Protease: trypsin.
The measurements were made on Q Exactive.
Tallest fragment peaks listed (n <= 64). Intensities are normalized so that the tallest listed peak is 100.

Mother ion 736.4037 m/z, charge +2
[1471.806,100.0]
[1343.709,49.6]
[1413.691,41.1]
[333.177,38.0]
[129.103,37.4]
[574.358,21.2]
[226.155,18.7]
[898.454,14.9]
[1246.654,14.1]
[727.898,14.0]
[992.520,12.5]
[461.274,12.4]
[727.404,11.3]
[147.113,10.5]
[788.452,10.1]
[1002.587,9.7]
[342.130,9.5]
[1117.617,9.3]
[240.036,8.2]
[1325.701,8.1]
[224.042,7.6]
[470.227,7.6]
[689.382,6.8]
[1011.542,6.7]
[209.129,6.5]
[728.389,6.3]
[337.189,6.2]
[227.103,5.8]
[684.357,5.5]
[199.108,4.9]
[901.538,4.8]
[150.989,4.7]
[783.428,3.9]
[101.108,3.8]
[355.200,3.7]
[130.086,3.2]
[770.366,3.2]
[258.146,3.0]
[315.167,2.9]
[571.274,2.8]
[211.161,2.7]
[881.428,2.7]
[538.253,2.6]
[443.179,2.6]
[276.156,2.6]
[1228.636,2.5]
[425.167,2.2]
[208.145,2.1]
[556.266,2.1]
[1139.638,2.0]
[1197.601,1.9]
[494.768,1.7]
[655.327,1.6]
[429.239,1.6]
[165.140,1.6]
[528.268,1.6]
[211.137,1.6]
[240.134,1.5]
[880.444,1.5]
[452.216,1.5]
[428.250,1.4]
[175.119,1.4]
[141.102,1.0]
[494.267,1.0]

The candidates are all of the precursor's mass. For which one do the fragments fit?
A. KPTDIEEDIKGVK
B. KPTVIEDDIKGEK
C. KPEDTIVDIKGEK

C, KPEDTIVDIKGEK. Looking at matched b and y ions, we get 7 for A, 14 for B and 22 for C.

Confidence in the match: high
Fragment assignments:
mz,ion
1471.81,precursor
1343.71,y12
333.18,y3
129.10,y1-H2O
574.36,y5
226.16,b2
898.45,b8
1246.65,y11
727.90,precursor-NH3^2
461.27,y4
727.40,precursor-H2O^2
147.11,y1
788.45,y7
1002.59,y9
342.13,internal PED
1117.62,y10
1325.70,b12
470.23,b4
689.38,y6
1011.54,b9
209.13,b2-NH3
337.19,b3-H2O
227.10,internal PE
684.36,b6
199.11,internal PE-CO
901.54,y8
783.43,b7
101.11,a1
355.20,b3
130.09,y1-NH3
258.15,y2-H2O
315.17,y3-H2O
571.27,b5
881.43,b8-NH3
443.18,internal PEDT
276.16,y2
1228.64,y11-H2O
208.15,b2-H2O
556.27,internal PEDTI
1139.64,b10
655.33,internal PEDTIV
429.24,internal DTIV
880.44,b8-H2O
452.22,b4-H2O
428.25,internal IKGE